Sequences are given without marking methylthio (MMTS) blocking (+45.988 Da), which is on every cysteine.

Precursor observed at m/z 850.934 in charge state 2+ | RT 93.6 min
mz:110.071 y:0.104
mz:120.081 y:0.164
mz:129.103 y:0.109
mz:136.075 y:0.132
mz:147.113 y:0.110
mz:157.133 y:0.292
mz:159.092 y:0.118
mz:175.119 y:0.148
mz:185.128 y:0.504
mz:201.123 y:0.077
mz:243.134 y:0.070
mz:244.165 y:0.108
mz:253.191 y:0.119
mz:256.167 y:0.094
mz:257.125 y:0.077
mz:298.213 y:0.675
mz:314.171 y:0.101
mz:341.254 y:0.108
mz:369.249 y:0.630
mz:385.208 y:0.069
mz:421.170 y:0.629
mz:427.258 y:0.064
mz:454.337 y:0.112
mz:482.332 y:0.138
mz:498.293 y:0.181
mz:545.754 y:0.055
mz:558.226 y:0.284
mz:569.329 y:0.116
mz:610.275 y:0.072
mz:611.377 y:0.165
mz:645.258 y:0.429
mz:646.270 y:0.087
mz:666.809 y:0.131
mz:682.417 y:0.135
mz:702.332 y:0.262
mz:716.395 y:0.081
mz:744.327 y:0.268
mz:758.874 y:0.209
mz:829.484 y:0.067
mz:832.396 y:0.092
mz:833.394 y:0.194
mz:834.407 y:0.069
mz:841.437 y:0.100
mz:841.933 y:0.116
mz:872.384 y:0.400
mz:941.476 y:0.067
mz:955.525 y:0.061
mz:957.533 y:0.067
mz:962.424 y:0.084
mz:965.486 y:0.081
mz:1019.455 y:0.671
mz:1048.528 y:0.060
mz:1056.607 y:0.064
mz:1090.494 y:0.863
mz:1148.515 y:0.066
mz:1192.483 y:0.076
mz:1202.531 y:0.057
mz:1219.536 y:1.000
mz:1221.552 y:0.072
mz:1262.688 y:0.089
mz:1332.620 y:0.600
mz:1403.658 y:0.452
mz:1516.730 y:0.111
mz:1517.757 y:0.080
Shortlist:
* ALLALEAFQVSHPCR	0.99
Modified residues: only the fixed ones
Calculated monoisotopic mass: 1699.8538 Da
Matched intensity: 80%
Bonds covered: 12 of 14
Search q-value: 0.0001
Protein match: Maleylacetoacetate isomerase (Gstz1, P57113)
Location: 192-206
Species: Rattus norvegicus
Observed mass: 1699.853 Da
Peaks accounted for: 175.119 y1; 421.170 y3; 558.226 y4; 645.258 y5; 744.327 y6; 872.384 y7; 1019.455 y8; 1090.494 y9; 545.754 y9^2; 1219.536 y10; 610.275 y10^2; 1332.620 y11; 666.809 y11^2; 1403.658 y12; 702.332 y12^2; 1516.730 y13; 758.874 y13^2; 185.128 b2; 298.213 b3; 369.249 b4; 482.332 b5; 611.377 b6; 682.417 b7; 829.484 b8; 957.533 b9; 1056.607 b10; 1262.688 b12-H2O; 157.133 a2; 341.254 a4; 454.337 a5; 841.933 precursor-H2O^2; 243.134 int(LE); 314.171 int(ALE); 385.208 int(ALEA); 427.258 int(LALE); 110.071 immonium H; 120.081 immonium F

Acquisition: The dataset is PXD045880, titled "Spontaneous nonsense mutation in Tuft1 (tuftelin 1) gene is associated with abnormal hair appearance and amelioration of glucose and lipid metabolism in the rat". Organism(s): Rattus norvegicus. Experimental condition: strain: BXH6 recombinant inbred; material: liver; genotype: Tuft1 nonsense mutant. The protease used was trypsin. The spectra come from Orbitrap Exploris 480, and fragmentation was by HCD.